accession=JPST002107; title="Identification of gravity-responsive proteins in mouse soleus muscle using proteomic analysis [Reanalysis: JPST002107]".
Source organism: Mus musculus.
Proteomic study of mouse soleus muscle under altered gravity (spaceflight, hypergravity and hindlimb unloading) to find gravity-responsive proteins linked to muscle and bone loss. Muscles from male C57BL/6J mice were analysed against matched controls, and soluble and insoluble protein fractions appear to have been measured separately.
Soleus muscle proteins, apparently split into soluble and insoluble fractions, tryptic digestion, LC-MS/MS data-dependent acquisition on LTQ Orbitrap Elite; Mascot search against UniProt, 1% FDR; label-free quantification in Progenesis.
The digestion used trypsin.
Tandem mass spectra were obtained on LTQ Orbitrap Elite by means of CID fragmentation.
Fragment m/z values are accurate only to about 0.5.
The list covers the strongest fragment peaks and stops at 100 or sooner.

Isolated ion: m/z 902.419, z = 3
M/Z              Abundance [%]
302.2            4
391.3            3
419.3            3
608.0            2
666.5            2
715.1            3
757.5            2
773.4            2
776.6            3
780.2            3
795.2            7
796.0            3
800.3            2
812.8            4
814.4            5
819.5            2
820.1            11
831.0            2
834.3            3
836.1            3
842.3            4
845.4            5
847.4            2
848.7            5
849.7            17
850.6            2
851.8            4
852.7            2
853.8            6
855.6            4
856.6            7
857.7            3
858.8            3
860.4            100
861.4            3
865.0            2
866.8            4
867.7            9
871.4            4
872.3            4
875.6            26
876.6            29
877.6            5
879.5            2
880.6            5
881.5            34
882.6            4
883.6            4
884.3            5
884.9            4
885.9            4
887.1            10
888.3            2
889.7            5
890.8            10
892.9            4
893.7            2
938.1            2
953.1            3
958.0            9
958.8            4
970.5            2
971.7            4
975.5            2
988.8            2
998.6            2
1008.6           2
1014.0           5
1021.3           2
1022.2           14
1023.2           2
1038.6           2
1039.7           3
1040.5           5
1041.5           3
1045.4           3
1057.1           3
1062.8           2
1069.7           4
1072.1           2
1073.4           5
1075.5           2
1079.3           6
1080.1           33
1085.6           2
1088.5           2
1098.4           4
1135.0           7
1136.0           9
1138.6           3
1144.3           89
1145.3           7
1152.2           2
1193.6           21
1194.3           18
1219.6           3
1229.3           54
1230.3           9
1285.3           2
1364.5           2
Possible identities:
1. FTAVEDQYYC[+57.0215]VDC[+57.0215]YKNFVAK[+57.0215]K, probability 40%
2. FTAVEDQYYC[+57.0215]VDC[+57.0215]YK[+57.0215]NFVAKK, probability 20%
3. FTAVEDQYYC[+57.0215]VD[+57.0215]C[+57.0215]YKNFVAKK, probability 5%
Annotation under the best match: 1144.3 (y17(2+)), 1229.3 (y19(2+)), 876.6 (y13(2+)), 1193.6 (y18(2+)), 1022.2 (y15(2+)), 820.1 (y19(3+)), 958.0 (y14(2+)), 867.7 (y13-H2O(2+)), 419.3 (b4)